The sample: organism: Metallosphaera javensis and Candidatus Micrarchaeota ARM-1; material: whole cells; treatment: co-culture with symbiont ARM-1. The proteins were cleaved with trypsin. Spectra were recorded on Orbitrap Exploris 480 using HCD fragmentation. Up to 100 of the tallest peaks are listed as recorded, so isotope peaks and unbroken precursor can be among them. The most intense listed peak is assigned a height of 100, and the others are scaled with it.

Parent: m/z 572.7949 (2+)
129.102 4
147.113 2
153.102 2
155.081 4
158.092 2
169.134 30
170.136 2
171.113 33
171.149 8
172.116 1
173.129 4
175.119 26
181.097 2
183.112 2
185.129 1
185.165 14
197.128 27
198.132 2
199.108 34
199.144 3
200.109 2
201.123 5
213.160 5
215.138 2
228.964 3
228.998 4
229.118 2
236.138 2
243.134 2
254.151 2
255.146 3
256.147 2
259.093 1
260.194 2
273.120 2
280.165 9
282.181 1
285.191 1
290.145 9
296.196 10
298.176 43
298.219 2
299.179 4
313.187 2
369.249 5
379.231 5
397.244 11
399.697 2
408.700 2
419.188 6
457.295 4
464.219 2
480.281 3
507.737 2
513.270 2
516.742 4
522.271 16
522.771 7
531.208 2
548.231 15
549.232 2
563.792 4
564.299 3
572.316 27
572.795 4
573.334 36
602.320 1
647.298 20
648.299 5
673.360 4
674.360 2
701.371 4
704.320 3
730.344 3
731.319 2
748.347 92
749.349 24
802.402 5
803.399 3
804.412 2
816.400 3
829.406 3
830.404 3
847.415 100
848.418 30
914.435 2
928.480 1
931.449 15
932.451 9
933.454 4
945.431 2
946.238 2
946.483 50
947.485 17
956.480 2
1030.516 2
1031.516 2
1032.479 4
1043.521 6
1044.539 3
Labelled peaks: y1 (175.119), y2 (290.145), y3 (419.188), y4 (548.231), y5 (647.298), y6 (748.347), y7 (847.415), y8 (946.483), y9 2+ (522.271), b2 (199.108), b3 (298.176), b4 (397.244), y1-NH3 (158.092), y2-NH3 (273.120), y4-NH3 (531.208), y6-NH3 (731.319), y7-H2O (829.406), y8-H2O (928.480), y9-H2O 2+ (513.270), b2-H2O (181.097), b3-H2O (280.165), b4-H2O (379.231), b5-H2O (480.281), a2 (171.113), a4 (369.249), prec-H2O 2+ (563.792), prec 2+ (572.795), internal PV-CO (169.134), internal VV-CO (171.149), internal VT-CO (173.129), internal VT-H2O (183.112), internal PV (197.128), internal VV (199.144), internal VT (201.123), internal VE (229.118), internal EE (259.093), internal PVV (296.196), internal PV-CO isotope (170.136), a2 isotope (172.116), internal PV isotope (198.132), b2 isotope (200.109), b3 isotope (299.179), y9 2+ isotope (522.771), y4 isotope (549.232), prec-H2O 2+ isotope (564.299), y5 isotope (648.299), y6 isotope (749.349), y7-H2O isotope (830.404), y7 isotope (848.418), y8 isotope (947.485)
Rank 1: TPVVTVEEDR [very strong, 99%]
Mods: none | Elemental formula: C48H81N13O19 | Mass error: -1.7 ppm | Matched intensity: 76% | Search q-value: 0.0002 | Order taken from the database: none